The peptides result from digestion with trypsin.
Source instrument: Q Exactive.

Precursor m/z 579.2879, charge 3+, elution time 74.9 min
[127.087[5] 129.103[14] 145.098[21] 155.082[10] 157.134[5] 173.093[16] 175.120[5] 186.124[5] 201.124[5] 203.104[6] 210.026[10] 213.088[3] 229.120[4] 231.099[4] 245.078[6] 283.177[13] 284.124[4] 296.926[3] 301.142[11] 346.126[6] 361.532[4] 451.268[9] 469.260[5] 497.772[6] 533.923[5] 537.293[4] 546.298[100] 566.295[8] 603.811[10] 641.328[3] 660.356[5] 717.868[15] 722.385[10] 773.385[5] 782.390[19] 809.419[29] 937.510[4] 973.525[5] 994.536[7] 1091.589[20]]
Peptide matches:
- ATEDLDPGKSGVDIYR, probability 0.99
Elemental formula: C74H118N20O28
Mass error: -0.3 ppm
Backbone bonds with an ion: 12 of 15
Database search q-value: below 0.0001
Neutral mass: 1734.842 Da
Residues whose order the peaks leave open: A1-T2, G11-V12, I14-Y15
Peak annotations:
* 175.120 = y1
* 451.268 = y3
* 566.295 = y4
* 722.385 = y6
* 809.419 = y7
* 937.510 = y8
* 469.260 = y8++
* 994.536 = y9
* 497.772 = y9++
* 1091.589 = y10
* 546.298 = y10++
* 603.811 = y11++
* 660.356 = y12++
* 717.868 = y13++
* 782.390 = y14++
* 173.093 = b2
* 537.293 = y10-H2O++
* 773.385 = y14-H2O++
* 155.082 = b2-H2O
* 284.124 = b3-H2O
* 145.098 = a2
* 186.124 = GK internal
* 201.124 = DL-CO internal
* 203.104 = TE-CO internal
* 213.088 = DP internal
* 229.120 = DL internal
* 231.099 = TE internal
* 245.078 = ED internal
* 283.177 = PGK internal
* 346.126 = TED internal